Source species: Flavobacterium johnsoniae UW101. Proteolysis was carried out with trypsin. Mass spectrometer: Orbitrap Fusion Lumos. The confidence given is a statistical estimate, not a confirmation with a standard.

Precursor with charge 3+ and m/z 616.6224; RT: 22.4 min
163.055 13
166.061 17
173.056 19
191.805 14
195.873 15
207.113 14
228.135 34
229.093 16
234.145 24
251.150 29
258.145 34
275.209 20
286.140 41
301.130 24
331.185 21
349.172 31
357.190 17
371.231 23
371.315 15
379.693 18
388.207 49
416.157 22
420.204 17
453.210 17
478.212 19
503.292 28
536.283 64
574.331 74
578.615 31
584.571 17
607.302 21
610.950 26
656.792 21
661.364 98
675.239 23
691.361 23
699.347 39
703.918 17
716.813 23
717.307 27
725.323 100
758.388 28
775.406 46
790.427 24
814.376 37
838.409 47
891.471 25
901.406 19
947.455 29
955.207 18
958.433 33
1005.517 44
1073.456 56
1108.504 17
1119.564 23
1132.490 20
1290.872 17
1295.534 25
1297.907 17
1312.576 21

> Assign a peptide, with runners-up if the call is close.
N(deam)GLIHYDSGDNSANNKK
Confidence in the match: high, 99%

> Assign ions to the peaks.
173.06 [b2] | 229.09 [NN internal] | 251.15 [IH internal] | 258.15 [a3] | 275.21 [y2] | 286.14 [b3] | 301.13 [HY internal] | 331.19 [y6²⁺] | 357.19 [NNK internal] | 379.69 [y7-NH3²⁺] | 388.21 [y7²⁺] | 416.16 [HYD internal] | 503.29 [y4] | 536.28 [b5] | 574.33 [y5] | 610.95 [precursor-NH3³⁺] | 656.79 [y12²⁺] | 661.36 [y6] | 699.35 [b6] | 716.81 [y13-NH3²⁺] | 725.32 [y13²⁺] | 758.39 [y7-NH3] | 775.41 [y7] | 814.38 [b7] | 838.41 [y15²⁺] | 901.41 [b8] | 947.46 [y9] | 958.43 [b9] | 1073.46 [b10] | 1132.49 [y11-NH3] | 1312.58 [y12]

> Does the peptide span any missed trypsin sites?
Cleavage did not occur after K16; the total is 1.

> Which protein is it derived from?
Uncharacterized protein (Fjoh_0601, A5FMD1), residues 594 to 610.

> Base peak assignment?
The ion observed at m/z 725.323 is y13²⁺. It represents the last 13 residues (HYDSGDNSANNKK), charge 2+.